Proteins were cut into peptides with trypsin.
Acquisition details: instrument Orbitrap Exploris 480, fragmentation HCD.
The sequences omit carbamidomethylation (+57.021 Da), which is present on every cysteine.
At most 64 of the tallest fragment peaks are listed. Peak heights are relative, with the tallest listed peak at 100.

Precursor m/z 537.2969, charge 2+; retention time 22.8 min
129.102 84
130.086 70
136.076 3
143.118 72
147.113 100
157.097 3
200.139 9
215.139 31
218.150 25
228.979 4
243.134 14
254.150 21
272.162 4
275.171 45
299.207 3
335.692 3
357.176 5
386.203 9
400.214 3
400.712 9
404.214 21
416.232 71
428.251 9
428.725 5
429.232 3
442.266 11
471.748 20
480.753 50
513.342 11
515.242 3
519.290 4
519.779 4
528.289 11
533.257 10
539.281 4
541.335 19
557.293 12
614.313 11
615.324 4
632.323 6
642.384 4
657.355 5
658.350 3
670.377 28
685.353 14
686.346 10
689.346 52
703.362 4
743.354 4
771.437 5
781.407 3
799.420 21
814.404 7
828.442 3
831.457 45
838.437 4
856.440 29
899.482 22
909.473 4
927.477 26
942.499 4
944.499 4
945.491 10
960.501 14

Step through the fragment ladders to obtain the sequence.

The precursor at m/z 537.2969, charge 2+, has a neutral mass of 1072.579 Da.

Stepping through the y ions from the C-terminus, beginning from water plus a proton (19.018):
y1 147.113: +128.095 = K
y2 218.150: +71.037 = A
y3 275.171: +57.021 = G
y4 404.214: +129.043 = E
y5 533.257: +129.043 = E
y7 703.362: +170.105 = possibly A + V, or G + L/I
y8 831.457: +128.095 = K
y9 960.501: +129.044 = E
Last y ion to MH+: 113.09 = L/I

b ions read from the N-terminal end; the starting point is a proton (1.007):
b2 243.134: +242.127 = possibly E + L/I, or K + N
b4 428.251: +185.117 = possibly G + K
b5 541.335: +113.084 = L/I
b6 670.377: +129.042 = E
b7 799.420: +129.043 = E
b8 856.440: +57.020 = G
b9 927.477: +71.037 = A
Going from the last b ion to the whole peptide (MH+ minus water): 128.10 = K

Between the cleavages of b 428.251 and y 703.362, by the precursor mass: 57.02 = G

Peptide: IEKGIEEGAK | calculated mass: 1072.576 Da. Caveat: nothing in these steps tells L from I.

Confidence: confident, 99%
Explained peaks: 147.113 y1, 129.102 y1-H2O, 416.232 y8²⁺, 130.086 y1-NH3, 480.753 y9²⁺, 275.171 y3, 831.457 y8, 215.139 a2, 856.440 b8, 670.377 b6, 927.477 b9, 218.150 y2, 899.482 a9, 404.214 y4, 799.420 b7, 471.748 y9-H2O²⁺, 541.335 b5, 960.501 y9, 243.134 b2, 685.353 y7-H2O, 513.342 a5, 528.289 precursor-H2O²⁺, 533.257 y5, 386.203 y4-H2O, 428.251 b4, 200.139 y2-H2O, 428.725 b8²⁺, 642.384 a6, 703.362 y7, 838.437 b8-H2O, 909.473 b9-H2O, 515.242 y5-H2O, 828.442 a8, 335.692 b6²⁺, 400.214 b7²⁺, 781.407 b7-H2O, 299.207 internal KGI